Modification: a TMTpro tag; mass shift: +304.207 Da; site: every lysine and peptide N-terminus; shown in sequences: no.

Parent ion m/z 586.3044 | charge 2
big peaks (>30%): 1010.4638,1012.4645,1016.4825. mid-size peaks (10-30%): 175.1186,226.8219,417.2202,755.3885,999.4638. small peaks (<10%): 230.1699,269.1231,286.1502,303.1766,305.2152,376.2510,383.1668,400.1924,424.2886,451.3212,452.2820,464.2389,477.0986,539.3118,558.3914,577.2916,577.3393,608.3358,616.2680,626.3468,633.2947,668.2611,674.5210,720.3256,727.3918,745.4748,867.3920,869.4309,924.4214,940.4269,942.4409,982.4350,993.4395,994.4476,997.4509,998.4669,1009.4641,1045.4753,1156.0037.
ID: FSSENQR, secure, 99%
Theoretical neutral mass: 1170.5954 Da; Matched intensity: 24%; Bond coverage: 6 of 6; Residues whose order the peaks leave open: none
Matched peaks: 175.12 is y1 | 303.18 is y2 | 417.22 is y3 | 633.29 is y5 | 720.33 is y6 | 452.28 is b1 | 539.31 is b2 | 626.35 is b3 | 755.39 is b4 | 869.43 is b5 | 286.15 is y2-NH3 | 400.19 is y3-NH3 | 616.27 is y5-NH3 | 608.34 is b3-H2O | 424.29 is a1 | 727.39 is a4 | 305.22 is intact tag

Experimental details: The digesting enzyme was trypsin. The measurements were made on Orbitrap Fusion Lumos.